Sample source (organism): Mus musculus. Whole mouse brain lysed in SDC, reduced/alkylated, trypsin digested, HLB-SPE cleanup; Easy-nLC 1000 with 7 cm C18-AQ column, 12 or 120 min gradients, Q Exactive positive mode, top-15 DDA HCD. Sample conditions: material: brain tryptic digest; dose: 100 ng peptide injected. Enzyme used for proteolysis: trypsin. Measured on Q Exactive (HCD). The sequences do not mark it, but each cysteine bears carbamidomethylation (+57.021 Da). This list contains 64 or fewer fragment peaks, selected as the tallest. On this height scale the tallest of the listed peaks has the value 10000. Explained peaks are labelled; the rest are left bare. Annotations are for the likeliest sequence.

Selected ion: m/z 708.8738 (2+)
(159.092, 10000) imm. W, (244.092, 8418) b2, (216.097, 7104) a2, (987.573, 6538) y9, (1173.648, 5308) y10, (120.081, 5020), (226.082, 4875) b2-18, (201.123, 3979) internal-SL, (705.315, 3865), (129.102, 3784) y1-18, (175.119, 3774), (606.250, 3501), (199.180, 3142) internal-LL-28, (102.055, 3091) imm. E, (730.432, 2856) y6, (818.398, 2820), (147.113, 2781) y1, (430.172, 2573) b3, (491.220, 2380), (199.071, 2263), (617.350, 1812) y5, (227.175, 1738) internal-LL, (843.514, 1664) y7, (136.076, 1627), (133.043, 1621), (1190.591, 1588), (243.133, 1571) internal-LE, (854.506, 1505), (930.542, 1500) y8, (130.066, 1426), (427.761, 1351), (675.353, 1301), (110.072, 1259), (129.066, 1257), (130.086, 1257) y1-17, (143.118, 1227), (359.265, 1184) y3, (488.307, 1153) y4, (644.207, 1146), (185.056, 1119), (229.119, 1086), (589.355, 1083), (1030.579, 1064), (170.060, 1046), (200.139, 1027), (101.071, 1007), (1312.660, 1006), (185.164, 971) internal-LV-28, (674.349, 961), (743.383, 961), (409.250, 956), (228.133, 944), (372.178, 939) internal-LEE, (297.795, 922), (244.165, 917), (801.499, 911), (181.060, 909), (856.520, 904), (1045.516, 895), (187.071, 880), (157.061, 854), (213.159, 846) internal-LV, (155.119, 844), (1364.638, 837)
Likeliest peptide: NEWGSLLEELVK
Confidence: 0.99
Close rivals: none
Molecular formula: C64H101N15O21 | Calculated mass: 1415.7296 Da | Error: +2.4 ppm | Share of listed intensity explained: 57% | Protein: ATP-dependent 6-phosphofructokinase, liver type (Pfkl, P12382) | Position in protein: 130-141 | Protein's organism: Mus musculus | Measured neutral mass: 1415.733 Da | Residues whose order the peaks leave open: N1-E2, L10-V11